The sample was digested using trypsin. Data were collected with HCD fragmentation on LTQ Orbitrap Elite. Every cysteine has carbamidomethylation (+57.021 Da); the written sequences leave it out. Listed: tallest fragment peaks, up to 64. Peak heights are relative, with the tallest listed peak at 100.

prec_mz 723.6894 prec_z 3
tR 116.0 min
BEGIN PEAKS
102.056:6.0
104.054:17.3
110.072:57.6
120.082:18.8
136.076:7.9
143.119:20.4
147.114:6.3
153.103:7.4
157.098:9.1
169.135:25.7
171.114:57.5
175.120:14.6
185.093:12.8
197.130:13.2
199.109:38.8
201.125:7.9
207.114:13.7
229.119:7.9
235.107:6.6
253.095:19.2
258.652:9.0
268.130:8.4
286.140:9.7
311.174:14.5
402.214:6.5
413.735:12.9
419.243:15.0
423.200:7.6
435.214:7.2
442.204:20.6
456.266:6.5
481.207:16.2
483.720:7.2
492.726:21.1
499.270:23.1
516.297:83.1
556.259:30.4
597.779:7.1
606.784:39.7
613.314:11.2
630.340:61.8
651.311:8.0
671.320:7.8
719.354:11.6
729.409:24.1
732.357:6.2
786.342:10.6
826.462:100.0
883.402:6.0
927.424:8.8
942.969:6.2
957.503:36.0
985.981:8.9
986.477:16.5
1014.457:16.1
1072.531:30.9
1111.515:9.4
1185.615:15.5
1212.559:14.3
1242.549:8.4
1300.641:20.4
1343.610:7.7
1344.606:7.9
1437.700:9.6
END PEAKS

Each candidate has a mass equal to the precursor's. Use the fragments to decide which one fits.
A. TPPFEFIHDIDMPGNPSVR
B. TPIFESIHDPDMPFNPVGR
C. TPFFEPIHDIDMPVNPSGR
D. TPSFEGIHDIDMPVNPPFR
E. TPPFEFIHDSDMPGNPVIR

D fits best. The b and y ion matches total 3 for A, 3 for B, 3 for C, 23 for D and 4 for E.

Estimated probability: 0.99
Fragment assignments: 175.12 [y1] | 419.24 [y3] | 516.30 [y4] | 258.65 [y4²⁺] | 630.34 [y5] | 729.41 [y6] | 826.46 [y7] | 413.74 [y7²⁺] | 957.50 [y8] | 1072.53 [y9] | 1185.62 [y10] | 1300.64 [y11] | 1437.70 [y12] | 719.35 [y12²⁺] | 985.98 [y17²⁺] | 199.11 [b2] | 286.14 [b3] | 732.36 [b7] | 435.21 [b8²⁺] | 492.73 [b9²⁺] | 1212.56 [b11] | 606.78 [b11²⁺] | 1343.61 [b12] | 402.21 [y3-NH3] | 499.27 [y4-NH3] | 613.31 [y5-NH3] | 268.13 [b3-H2O] | 483.72 [b9-H2O²⁺] | 597.78 [b11-H2O²⁺] | 171.11 [a2] | 157.10 [int(PS-CO)] | 169.14 [int(PV-CO)] | 185.09 [int(PS)] | 197.13 [int(PV)] | 201.13 [int(DI-CO)] | 207.11 [int(SF-CO)] | 229.12 [int(DI)] | 235.11 [int(SF)] | 253.10 [int(HD)] | 311.17 [int(PVN)] | 423.20 [int(GIHD)] | 481.21 [int(HDID)] | 102.06 [immonium E] | 104.05 [immonium M] | 110.07 [immonium H] | 120.08 [immonium F] | 986.48 [y17²⁺ iso1] | 1344.61 [b12 iso1]